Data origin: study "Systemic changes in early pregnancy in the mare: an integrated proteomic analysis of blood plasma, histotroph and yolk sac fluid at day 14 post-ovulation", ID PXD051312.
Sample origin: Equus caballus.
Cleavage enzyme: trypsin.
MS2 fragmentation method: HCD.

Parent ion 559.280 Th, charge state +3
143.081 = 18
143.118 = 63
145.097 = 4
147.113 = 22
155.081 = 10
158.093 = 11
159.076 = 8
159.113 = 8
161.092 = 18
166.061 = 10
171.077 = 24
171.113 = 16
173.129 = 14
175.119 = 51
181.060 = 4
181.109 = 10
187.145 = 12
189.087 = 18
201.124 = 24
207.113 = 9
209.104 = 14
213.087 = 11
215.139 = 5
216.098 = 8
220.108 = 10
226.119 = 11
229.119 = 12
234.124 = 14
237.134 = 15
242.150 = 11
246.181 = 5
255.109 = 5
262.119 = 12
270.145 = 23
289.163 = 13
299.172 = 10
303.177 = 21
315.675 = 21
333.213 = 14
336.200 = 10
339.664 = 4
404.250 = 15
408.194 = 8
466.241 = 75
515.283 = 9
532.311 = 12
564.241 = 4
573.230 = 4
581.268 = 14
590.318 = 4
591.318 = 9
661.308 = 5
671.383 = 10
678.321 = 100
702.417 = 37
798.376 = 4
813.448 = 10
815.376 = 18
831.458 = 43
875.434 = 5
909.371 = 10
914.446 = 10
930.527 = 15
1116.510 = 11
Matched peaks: 175.12 y1 +R | 303.18 y3 +GA | 466.24 y4 +Y | 581.27 y5 +D | 678.32 y6 +P | 339.66 y6 2+ | 815.38 y7 +H | 408.19 y7 2+ | 914.45 y8 +V | 1116.51 y10 +SD | 171.11 b2 +AV | 158.09 y1-NH3 | 564.24 y5-NH3 | 143.12 a2
Peptide call: AVKNFSDVHPDYGAR
Assignment confidence: 99%
Could also be: none in contention
Modifications: none
Molecular formula: C74H110N22O23
Calculated monoisotopic mass: 1674.8114 Da
Matched intensity: 39%
Cleavages seen: 9 of 14
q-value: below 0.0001
Source protein: Catalase (CAT, F7D854)
Position in protein: 514-528
Residues the ladder does not order: A1-V2, K3-F5, S6-D7, G13-A14
Probably mixed in: STVEGIQASVK [z=2] - 147.11 y1 | 189.09 b2 | 246.18 y2 | 333.21 y3 | 404.25 y4 | 532.31 y5 | 702.42 y7 | 831.46 y8 | 930.53 y9